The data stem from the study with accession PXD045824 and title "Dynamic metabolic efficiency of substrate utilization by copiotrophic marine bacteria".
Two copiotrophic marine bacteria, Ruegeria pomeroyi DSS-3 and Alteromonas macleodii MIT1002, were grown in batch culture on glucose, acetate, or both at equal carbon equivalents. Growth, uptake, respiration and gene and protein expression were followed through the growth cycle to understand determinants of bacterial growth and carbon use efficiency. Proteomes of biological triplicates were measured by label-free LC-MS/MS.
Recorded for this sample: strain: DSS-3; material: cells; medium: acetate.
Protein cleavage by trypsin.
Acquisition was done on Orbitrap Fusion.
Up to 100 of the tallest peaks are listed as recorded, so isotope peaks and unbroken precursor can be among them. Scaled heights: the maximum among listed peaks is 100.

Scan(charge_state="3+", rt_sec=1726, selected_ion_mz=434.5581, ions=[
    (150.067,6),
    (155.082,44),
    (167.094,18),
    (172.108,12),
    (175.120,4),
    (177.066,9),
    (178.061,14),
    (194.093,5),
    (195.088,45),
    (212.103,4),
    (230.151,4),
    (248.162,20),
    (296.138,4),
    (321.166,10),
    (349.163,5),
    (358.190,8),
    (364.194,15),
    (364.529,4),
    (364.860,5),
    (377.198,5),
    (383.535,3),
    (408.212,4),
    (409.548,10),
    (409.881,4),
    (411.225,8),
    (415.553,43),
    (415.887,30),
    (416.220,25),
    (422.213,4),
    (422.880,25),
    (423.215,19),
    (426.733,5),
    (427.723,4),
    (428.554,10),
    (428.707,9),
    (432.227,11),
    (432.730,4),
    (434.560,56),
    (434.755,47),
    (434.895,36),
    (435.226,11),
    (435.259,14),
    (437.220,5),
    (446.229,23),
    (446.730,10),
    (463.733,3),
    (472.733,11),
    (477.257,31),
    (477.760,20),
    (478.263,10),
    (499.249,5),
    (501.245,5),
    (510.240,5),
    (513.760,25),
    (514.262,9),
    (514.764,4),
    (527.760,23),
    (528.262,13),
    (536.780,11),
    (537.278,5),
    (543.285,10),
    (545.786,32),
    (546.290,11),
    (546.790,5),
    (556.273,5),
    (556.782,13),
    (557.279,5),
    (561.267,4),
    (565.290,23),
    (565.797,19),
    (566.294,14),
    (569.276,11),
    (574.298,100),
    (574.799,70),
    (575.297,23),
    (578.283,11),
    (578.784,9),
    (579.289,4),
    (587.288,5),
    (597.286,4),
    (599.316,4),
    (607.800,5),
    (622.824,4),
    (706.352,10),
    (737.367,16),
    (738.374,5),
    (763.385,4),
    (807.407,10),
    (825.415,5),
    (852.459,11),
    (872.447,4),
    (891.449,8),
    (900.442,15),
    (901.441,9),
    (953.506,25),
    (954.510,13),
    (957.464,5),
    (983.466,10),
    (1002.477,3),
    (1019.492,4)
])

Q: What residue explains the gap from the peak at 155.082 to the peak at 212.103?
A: The distance between the peaks is 57.021, which fits the residue mass of glycine (G), 57.021.

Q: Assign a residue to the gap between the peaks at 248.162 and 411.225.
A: The spacing of 163.063 matches tyrosine (Y), whose residue mass is 163.063.

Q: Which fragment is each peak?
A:
ion	m/z
y2 +TK	248.162
y3 +Y	411.225
y5 +GE	597.286
y6++ +R	377.198
y7 +V	852.459
y7++	426.733
y8 +T	953.506
y8++	477.257
y9++ +H	545.786
y9+++	364.194
y10++ +G	574.298
y11++ +P	622.824
y11+++	415.553
b2 +GP	155.082
b3 +G	212.103
b4 +H	349.163
b9	891.449
b9++	446.229
b10++ +Y	527.760
b11++ +T	578.283
y2-H2O	230.151
y9-H2O++	536.780
y10-H2O++	565.290
b3-H2O	194.093
b9-H2O++	437.220
b11-H2O++	569.276
a4	321.166
precursor-H2O+++	428.554
precursor+++	434.560
int(GH-CO)	167.094
int(GH)	195.088
int(GHT)	296.138
y9+++ iso1	364.529
y9+++ iso2	364.860
y11+++ iso1	415.887
y11+++ iso2	416.220
precursor+++ iso1	434.895
precursor+++ iso2	435.226
b9++ iso1	446.730
y8++ iso1	477.760
y8++ iso2	478.263
b10++ iso1	528.262
y9-H2O++ iso1	537.278
y9++ iso1	546.290
y9++ iso2	546.790
y10-H2O++ iso1	565.797
y10-H2O++ iso2	566.294
y10++ iso1	574.799
y10++ iso2	575.297
b11++ iso1	578.784
b11++ iso2	579.289
y8 iso1	954.510

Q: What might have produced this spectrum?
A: GPGHTVRGEYTK (99%)